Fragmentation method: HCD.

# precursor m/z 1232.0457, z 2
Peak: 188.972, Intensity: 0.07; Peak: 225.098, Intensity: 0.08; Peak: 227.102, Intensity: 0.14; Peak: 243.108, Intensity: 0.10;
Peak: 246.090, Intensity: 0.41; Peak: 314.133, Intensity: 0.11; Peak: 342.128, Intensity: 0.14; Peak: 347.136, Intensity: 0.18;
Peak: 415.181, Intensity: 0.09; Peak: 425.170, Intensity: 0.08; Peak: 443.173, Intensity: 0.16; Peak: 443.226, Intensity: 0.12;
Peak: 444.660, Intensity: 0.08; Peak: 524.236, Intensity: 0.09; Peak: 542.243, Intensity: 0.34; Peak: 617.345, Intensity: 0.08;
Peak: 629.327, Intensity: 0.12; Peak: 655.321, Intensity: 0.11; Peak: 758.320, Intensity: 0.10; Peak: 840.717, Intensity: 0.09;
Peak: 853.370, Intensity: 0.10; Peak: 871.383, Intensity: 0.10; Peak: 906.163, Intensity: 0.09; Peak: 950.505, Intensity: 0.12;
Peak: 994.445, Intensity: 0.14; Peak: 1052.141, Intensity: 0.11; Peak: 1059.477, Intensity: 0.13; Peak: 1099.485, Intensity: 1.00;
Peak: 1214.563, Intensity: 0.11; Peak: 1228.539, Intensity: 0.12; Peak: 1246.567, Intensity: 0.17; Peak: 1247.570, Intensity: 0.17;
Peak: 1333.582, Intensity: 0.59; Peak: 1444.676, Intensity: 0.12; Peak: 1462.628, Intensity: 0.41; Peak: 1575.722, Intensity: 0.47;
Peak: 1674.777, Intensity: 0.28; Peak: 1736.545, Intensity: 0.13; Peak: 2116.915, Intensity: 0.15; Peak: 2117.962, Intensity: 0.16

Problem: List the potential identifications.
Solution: NMTPESEVLESFPEEDSVLSHS (near certain, 99%)

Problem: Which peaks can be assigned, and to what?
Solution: 225.098 y2-H2O | 227.102 internal-PE | 243.108 y2 | 246.090 b2 | 314.133 internal-PES | 347.136 b3 | 415.181 internal-TPES | 443.173 internal-PESE | 443.226 y4 | 542.243 internal-PESEV | 629.327 y6 | 1099.485 y10 | 1228.539 y11-H2O | 1246.567 y11 | 1247.570 y11 13C | 1333.582 y12 | 1462.628 y13 | 1575.722 y14 | 1674.777 y15 | 2116.915 y19

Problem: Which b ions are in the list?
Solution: b2 and b3.

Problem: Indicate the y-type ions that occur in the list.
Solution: y2, y4, y6, y10, y11, y12, y13, y14, y15 and y19.

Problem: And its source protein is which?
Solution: Chromatin assembly factor 1 subunit A (CHAF1A, Q13111), residues 264 to 285.